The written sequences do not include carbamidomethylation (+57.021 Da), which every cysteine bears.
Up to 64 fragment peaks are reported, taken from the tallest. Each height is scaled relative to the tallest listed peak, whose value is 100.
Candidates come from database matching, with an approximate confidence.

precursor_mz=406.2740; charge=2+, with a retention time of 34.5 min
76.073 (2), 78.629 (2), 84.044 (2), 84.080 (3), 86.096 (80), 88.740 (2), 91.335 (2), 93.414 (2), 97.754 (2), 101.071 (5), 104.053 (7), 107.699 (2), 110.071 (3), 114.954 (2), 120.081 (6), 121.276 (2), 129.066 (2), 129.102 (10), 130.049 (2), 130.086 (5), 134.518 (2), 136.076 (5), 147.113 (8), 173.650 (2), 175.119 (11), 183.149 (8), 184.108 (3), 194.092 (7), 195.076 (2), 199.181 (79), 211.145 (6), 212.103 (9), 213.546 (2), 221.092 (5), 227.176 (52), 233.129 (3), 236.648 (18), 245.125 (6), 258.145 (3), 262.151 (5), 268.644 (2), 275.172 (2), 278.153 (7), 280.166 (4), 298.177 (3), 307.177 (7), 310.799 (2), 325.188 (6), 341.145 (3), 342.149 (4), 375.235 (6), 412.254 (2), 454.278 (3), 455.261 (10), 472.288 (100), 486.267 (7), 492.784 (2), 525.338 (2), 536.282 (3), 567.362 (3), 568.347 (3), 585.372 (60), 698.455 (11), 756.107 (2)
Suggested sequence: IIIPISR (99%)
Elemental formula: C38H70N10O9
Monoisotopic mass: 810.5327 Da
Matched intensity: 74%
Bonds covered: 6 of 6
Ions assigned:
86.096,imm(L/I)
175.119,y1
183.149,internal IP-CO
199.181,a2
211.145,internal IP
227.176,b2
236.648,y4++
245.125,y2-NH3
262.151,y2
280.166,internal PIS-H2O
298.177,internal PIS
375.235,y3
454.278,y4-H2O
455.261,y4-NH3
472.288,y4
567.362,y5-H2O
568.347,y5-NH3
585.372,y5
698.455,y6

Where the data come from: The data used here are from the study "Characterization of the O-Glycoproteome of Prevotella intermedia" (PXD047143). The sample was obtained from Prevotella intermedia ATCC 25611 = DSM 20706. Sample details: strain: ATCC 25611. The digesting enzyme was trypsin. Instrument: Orbitrap Fusion Lumos.